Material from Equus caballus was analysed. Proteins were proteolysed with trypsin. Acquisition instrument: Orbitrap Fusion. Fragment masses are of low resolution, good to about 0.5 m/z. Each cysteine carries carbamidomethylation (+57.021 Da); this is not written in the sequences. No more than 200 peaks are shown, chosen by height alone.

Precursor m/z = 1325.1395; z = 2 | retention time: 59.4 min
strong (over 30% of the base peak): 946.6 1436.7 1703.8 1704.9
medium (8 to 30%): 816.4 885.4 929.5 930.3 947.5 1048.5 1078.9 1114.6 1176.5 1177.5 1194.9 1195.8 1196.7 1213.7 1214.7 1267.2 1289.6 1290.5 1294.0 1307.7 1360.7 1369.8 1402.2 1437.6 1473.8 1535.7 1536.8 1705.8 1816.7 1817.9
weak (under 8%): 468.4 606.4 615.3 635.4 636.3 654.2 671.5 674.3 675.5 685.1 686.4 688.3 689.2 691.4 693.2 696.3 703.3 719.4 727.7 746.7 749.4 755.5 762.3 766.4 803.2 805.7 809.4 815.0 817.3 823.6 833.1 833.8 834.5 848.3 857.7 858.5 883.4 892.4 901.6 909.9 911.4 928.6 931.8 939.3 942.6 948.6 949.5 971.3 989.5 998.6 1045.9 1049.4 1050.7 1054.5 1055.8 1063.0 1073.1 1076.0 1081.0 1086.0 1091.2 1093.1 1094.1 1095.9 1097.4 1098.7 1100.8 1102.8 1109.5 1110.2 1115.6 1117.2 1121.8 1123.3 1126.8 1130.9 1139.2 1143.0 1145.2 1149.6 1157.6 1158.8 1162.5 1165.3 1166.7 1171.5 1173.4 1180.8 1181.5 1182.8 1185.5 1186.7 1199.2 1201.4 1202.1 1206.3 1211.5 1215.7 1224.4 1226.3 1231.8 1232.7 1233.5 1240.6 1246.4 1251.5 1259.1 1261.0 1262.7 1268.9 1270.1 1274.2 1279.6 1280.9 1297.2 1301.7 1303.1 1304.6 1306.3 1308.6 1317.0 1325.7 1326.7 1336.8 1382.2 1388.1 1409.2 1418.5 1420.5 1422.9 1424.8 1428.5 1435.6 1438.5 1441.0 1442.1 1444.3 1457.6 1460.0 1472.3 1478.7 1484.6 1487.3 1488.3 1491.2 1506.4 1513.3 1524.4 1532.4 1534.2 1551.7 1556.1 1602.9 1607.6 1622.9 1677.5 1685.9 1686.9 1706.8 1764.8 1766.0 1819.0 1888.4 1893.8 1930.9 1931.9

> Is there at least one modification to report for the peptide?
Negative.

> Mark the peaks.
[(885.4, "y7+"), (1048.5, "y8+"), (1176.5, "y9+"), (1289.6, "y10+"), (1436.7, "y11+"), (1535.7, "y12+"), (1703.8, "y14+"), (1930.9, "y16+"), (606.4, "b5+"), (719.4, "b6+"), (946.6, "b8+"), (1114.6, "b10+"), (1213.7, "b11+"), (1360.7, "b12+"), (1473.8, "b13+"), (816.4, "b7-NH3+"), (928.6, "b8-H2O+"), (929.5, "b8-NH3+"), (1195.8, "b11-H2O+"), (1196.7, "b11-NH3+"), (817.3, "b7-NH3+ isotope"), (930.3, "b8-NH3+ isotope"), (947.5, "b8+ isotope"), (1049.4, "y8+ isotope"), (1115.6, "b10+ isotope"), (1177.5, "y9+ isotope"), (1214.7, "b11+ isotope"), (1290.5, "y10+ isotope"), (1437.6, "y11+ isotope"), (1536.8, "y12+ isotope"), (1704.9, "y14+ isotope"), (1931.9, "y16+ isotope")]

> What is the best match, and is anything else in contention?
ALYEELNLPAVFLQYEEDSYSR, 99%

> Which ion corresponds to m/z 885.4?
m/z 885.4 represents y7+, namely the last 7 residues (EEDSYSR), charge 1+.

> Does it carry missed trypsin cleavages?
Missed sites: 0.

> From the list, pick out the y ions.
y7, y8, y9, y10, y11, y12, y14 and y16.

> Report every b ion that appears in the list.
b5, b6, b8, b10, b11, b12 and b13.